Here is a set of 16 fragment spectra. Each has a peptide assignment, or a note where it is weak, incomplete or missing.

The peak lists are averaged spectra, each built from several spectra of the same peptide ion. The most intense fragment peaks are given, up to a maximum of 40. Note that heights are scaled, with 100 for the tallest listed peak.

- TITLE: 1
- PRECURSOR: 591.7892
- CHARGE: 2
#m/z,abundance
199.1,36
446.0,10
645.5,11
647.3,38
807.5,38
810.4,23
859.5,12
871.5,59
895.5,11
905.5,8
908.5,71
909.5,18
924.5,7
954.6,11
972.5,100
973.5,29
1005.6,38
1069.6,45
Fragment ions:
645.5 b6
871.5 y7
895.5 a8
905.5 b8-H2O
954.6 y8-H2O
972.5 y8
973.5 y8 13C
1069.6 y9
Proposed peptide: IPTDM[Oxidation]ADYLK
Posterior probability: 0.90
PTMs: oxidation on M5
Molecular formula: C52H83N11O18S
Order not shown by the fragments: D4-A6, D7-K10

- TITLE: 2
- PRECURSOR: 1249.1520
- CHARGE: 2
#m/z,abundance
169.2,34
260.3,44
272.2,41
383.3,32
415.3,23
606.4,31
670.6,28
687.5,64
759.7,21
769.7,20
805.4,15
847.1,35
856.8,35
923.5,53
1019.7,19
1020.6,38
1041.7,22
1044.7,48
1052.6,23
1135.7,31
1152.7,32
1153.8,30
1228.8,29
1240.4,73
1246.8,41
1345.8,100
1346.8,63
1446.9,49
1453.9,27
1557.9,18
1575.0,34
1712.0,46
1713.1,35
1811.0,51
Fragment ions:
260.3 y2
670.6 y7-NH3 or b7-NH3
687.5 y7 or b7
769.7 b8-NH3
856.8 y16(2+)
923.5 b9
1044.7 y10
1135.7 b11-NH3
1152.7 b11
1228.8 y12-H2O
1240.4 parent-H2O(2+)
1246.8 y12
1345.8 y13
1346.8 y13 13C
1446.9 y14
1453.9 b14
1557.9 y15-NH3
1575.0 y15
1712.0 y16
1713.1 y16 13C
1811.0 y17 or b17
Proposed peptide: IMATNGVVHQTVSDDLEGVSAILK
Posterior probability: 0.90
PTMs: none
Molecular formula: C107H181N29O37S
Order not shown by the fragments: I1-V8, S13-D14, D15-I22, L23-K24

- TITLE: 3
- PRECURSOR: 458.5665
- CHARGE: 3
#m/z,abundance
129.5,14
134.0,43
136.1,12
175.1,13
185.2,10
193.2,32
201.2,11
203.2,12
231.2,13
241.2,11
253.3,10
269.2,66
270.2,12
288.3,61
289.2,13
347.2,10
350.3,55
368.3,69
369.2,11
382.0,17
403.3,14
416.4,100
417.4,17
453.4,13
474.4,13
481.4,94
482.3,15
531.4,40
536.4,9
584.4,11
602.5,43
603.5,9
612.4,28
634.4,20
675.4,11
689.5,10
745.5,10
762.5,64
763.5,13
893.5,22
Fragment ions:
241.2 a2 or b4(2+)
269.2 b2
350.3 b3-H2O
368.3 b3
369.2 b3 13C
382.0 y6(2+)
416.4 y3
417.4 y3 13C
481.4 b4
482.3 b4 13C
531.4 y4
536.4 b9(2+)
584.4 y5-H2O or a5
602.5 y5
603.5 y5 13C
612.4 b5
762.5 y6
763.5 y6 13C
893.5 y7
Proposed peptide: HMVLMC[Carbamidomethyl]ADLRK
Posterior probability: 0.99
PTMs: carbamidomethylation on C6
Molecular formula: C57H100N18O15S3
Order not shown by the fragments: H1-M2, R10-K11

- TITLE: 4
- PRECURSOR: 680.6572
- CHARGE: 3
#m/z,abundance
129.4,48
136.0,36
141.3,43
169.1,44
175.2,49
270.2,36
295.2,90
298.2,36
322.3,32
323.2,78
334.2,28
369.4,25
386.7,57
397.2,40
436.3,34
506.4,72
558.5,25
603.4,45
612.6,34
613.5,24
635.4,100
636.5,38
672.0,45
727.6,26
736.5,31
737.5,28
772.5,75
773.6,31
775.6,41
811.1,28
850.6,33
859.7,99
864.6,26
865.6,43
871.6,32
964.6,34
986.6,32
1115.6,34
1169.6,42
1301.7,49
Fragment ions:
175.2 y1
270.2 y2-H2O
323.2 b4
386.7 y6(2+)
436.3 y7(2+)
506.4 y4
558.5 y9(2+)
635.4 y5
636.5 y5 13C
772.5 y6
773.6 y6 13C
775.6 y13(2+)
811.1 y14(2+)
859.7 y15(2+)
871.6 y7
986.6 y8
1115.6 y9
1169.6 b12
1301.7 y11
Proposed peptide: GGAHPATFGEEDVHEAFLR
Posterior probability: 0.99
PTMs: none
Molecular formula: C90H130N26O29
Order not shown by the fragments: G1-H4, T7-F8, G9-E10, A16-L18

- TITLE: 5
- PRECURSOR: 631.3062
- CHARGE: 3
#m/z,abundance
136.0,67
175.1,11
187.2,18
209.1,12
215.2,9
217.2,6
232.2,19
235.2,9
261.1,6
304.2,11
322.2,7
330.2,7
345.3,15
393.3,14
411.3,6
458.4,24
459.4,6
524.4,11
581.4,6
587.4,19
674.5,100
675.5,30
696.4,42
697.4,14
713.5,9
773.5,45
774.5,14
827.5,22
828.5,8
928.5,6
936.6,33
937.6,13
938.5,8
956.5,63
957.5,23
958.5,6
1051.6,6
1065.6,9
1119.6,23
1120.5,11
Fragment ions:
136.0 imm Y
175.1 y1
209.1 b2
215.2 y2-NH3
232.2 y2
304.2 b3-H2O
322.2 b3
345.3 y3
393.3 b4
458.4 y4
459.4 y4 13C
524.4 b5
581.4 b6
587.4 y5
674.5 y6
675.5 y6 13C
696.4 b7
697.4 b7 13C
773.5 y7
827.5 b8
828.5 b8 13C
928.5 a9
936.6 y8
937.6 y8 13C
956.5 b9
957.5 b9 13C
1065.6 y9
1119.6 b10
1120.5 b10 13C
Proposed peptide: HALAMGDMEYVSELLGR
Posterior probability: 0.99
PTMs: none
Molecular formula: C81H130N22O26S2
Order not shown by the fragments: H1-A2

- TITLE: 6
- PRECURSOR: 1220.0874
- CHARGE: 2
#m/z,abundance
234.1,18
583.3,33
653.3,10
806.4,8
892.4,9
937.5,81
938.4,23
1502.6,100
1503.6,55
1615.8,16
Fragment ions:
234.1 y2
583.3 y5
806.4 b8-H2O
937.5 b9
938.4 b9 13C
1502.6 y14
1503.6 y14 13C
1615.8 y15
Proposed peptide: GKAPITQQLPGESDAEYADFSSK
Posterior probability: 0.60

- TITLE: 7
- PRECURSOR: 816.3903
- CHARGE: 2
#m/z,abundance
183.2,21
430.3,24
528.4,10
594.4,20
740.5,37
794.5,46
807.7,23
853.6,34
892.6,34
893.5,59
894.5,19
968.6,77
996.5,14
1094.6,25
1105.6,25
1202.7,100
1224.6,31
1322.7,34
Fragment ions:
430.3 b4
740.5 y6
807.7 parent-H2O(2+)
853.6 y7
892.6 b8
968.6 y8
1094.6 b10
1105.6 y9
1202.7 y10
1322.7 b12
Proposed peptide: INSDPHDIMAEVYK
Posterior probability: 0.99
PTMs: none
Molecular formula: C71H110N18O24S
Order not shown by the fragments: I1-D4, M9-A10, E11-V12, Y13-K14

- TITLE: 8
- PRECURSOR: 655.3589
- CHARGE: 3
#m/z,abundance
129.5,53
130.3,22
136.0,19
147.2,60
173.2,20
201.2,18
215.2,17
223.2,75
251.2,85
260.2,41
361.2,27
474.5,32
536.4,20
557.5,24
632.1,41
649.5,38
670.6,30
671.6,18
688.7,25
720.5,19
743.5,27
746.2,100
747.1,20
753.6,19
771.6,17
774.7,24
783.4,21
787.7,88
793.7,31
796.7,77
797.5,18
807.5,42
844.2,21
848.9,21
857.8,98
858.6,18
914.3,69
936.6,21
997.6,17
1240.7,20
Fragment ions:
147.2 y1
260.2 y2
536.4 y4
557.5 b5
670.6 b6
720.5 y6
743.5 a7
753.6 b7-H2O
771.6 b7
807.5 y7
844.2 b15-H2O(2+)
936.6 y8
Proposed peptide: KLTTLLTEQESALM[Oxidation]ELK
Posterior probability: 0.99
PTMs: oxidation on M14
Molecular formula: C85H150N20O30S
Order not shown by the fragments: K1-L5, E8-Q9, A12-L13, M14-E15

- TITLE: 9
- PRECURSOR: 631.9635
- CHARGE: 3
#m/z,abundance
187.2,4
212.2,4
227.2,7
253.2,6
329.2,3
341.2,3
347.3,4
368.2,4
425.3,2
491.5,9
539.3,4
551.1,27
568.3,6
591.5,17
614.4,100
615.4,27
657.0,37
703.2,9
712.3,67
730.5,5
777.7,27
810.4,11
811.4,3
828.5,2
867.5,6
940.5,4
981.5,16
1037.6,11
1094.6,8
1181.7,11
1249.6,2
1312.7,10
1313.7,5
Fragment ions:
341.2 b4
491.5 y8(2+)
551.1 y14(3+)
591.5 y10(2+)
614.4 y5
615.4 y5 13C
657.0 y11(2+)
777.7 y13(2+)
981.5 y8
1094.6 y9
1181.7 y10
1312.7 y11
1313.7 y11 13C
Proposed peptide: GGEPIQMSIDHDPNVER
Posterior probability: 0.90
PTMs: none
Molecular formula: C78H124N24O29S
Order not shown by the fragments: G1-E3, I5-Q6, D10-D12, P13-R17

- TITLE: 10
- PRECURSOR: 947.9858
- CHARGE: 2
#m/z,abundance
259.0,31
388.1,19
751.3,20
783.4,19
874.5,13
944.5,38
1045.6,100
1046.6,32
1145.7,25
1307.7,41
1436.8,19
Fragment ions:
751.3 b6
783.4 y13(2+)
944.5 y8
1045.6 y9
1046.6 y9 13C
1307.7 y11
1436.8 y12
Proposed peptide: ISEEEYVTAIKEEINK
Posterior probability: 0.90
PTMs: none
Molecular formula: C83H135N19O31
Order not shown by the fragments: I1-E3, A9-K16

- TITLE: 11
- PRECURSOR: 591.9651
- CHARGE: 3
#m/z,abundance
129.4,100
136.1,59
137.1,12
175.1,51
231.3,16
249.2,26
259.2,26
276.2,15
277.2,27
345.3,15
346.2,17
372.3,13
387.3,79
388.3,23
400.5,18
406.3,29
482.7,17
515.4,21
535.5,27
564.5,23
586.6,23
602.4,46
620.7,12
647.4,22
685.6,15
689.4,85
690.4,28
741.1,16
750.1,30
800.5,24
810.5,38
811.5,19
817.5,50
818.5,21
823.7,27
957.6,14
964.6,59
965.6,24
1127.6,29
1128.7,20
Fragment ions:
136.1 imm Y
175.1 y1
276.2 b2
345.3 y6(2+)
387.3 y3
400.5 y7-H2O(2+)
482.7 y8(2+)
515.4 y4
564.5 y9(2+)
602.4 y5
647.4 b5
685.6 y11(2+) or b11-H2O(2+)
689.4 y6
690.4 y6 13C
741.1 y12-H2O(2+)
750.1 y12(2+)
800.5 b13(2+) or y7-NH3
810.5 b6
811.5 b6 13C
817.5 y7
818.5 y7 13C
823.7 y13(2+)
957.6 b7
964.6 y8
965.6 y8 13C
1127.6 y9
1128.7 y9 13C
Proposed peptide: KFEELYFQSSKPDR
Posterior probability: 0.99
PTMs: none
Molecular formula: C81H120N20O25
Order not shown by the fragments: E3-L5, P12-D13

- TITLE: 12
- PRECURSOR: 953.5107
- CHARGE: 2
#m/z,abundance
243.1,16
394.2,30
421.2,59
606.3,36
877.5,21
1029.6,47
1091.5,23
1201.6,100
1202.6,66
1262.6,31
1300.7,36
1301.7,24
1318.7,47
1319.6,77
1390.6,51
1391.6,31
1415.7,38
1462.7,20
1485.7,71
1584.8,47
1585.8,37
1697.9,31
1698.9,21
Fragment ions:
421.2 b4
606.3 b6
877.5 b9
1029.6 y9
1201.6 y11
1202.6 y11 13C
1300.7 y12
1301.7 y12 13C
1485.7 y14
1584.8 y15
1585.8 y15 13C
1697.9 y16
1698.9 y16 13C
Proposed peptide: HAIVANVGDQLEVITNGR
Posterior probability: 0.90
PTMs: none
Molecular formula: C81H136N26O27
Order not shown by the fragments: H1-A2, A5-N6, G8-D9, Q10-R18

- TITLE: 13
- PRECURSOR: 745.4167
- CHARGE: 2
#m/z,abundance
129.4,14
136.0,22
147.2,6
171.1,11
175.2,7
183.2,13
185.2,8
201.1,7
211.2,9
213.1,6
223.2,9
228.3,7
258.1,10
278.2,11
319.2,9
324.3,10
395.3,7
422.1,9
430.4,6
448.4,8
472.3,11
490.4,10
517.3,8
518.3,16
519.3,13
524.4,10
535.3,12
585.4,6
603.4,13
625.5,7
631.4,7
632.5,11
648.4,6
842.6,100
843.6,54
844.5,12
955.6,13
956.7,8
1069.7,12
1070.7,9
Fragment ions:
136.0 imm Y
147.2 y1
171.1 b2
201.1 y2-NH3
258.1 b3
319.2 y3
422.1 y8(2+)
430.4 y4-H2O
448.4 y4
517.3 b5-H2O
518.3 b5-NH3
519.3 y5
535.3 b5
631.4 b6-NH3
632.5 y6
648.4 b6
842.6 y8
843.6 y8 13C
955.6 y9
956.7 y9 13C
1069.7 y10
1070.7 y10 13C
Proposed peptide: IGSYNIPILAETAK
Posterior probability: 0.99
PTMs: none
Molecular formula: C68H112N16O21
Order not shown by the fragments: I1-G2, P7-I8, T12-A13

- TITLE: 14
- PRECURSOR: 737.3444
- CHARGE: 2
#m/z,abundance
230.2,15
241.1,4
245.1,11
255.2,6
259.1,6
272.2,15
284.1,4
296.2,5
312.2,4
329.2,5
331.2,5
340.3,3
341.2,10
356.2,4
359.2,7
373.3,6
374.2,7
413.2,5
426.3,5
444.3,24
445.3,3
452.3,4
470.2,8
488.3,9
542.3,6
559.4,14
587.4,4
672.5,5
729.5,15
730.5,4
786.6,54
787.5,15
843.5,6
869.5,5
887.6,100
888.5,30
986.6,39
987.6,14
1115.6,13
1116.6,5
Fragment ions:
230.2 b3
255.2 y2-NH3
272.2 y2
331.2 a4
341.2 b4-H2O
359.2 b4
373.3 y3
426.3 y4-H2O
444.3 y4
445.3 y4 13C
470.2 b5-H2O
488.3 b5
542.3 y5-NH3
559.4 y5
587.4 b6
672.5 y6
729.5 y7
730.5 y7 13C
786.6 y8
787.5 y8 13C
869.5 y9-H2O
887.6 y9
888.5 y9 13C
986.6 y10
987.6 y10 13C
1115.6 y11
1116.6 y11 13C
Proposed peptide: GGDEEVTGGLDATPR
Posterior probability: 0.99
PTMs: none
Molecular formula: C59H96N18O26
Order not shown by the fragments: G1-D3, P14-R15

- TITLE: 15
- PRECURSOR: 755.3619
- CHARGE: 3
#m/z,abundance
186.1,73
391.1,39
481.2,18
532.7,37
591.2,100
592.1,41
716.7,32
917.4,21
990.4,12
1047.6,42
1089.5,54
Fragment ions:
186.1 b2
391.1 y3
481.2 y8(2+)
591.2 y5
592.1 y5 13C
716.7 b12(2+)
1047.6 b9
1089.5 y9
Proposed peptide: GKTEKEDQMQEQQLLSDEK
Posterior probability: 0.90
PTMs: none
Molecular formula: C92H154N26O38S
Order not shown by the fragments: G1-K2, T3-M9, Q13-L14, L15-S16, D17-K19

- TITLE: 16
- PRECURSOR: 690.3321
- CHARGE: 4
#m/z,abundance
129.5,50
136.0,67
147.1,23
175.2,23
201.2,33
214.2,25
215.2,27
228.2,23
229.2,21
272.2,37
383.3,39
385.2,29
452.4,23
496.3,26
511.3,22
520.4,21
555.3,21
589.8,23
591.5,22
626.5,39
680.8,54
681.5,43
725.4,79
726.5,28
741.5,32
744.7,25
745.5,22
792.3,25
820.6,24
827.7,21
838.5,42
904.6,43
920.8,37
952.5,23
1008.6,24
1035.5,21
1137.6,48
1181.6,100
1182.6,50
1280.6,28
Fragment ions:
136.0 imm Y
147.1 y1
228.2 y2-H2O
383.3 y3
452.4 b5
555.3 y5
591.5 y11(2+)
626.5 y6
725.4 b8
726.5 b8 13C
741.5 y7
820.6 y24-H2O(3+) or b9-H2O
838.5 b9
904.6 y8
1008.6 y19-H2O(2+)
1181.6 y11
1182.6 y11 13C
1280.6 y12
Proposed peptide: GHSGLTDGLQQGVDLVGGYYDAGDHVK
Posterior probability: 0.90
PTMs: none
Molecular formula: C119H180N34O42
Order not shown by the fragments: G1-L5, T6-G8, Q10-L15, G17-Y19, G23-D24, H25-V26

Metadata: Source species: Zea mays. The data were collected using HCD fragmentation. Expect fragment mass errors of up to 0.5 m/z.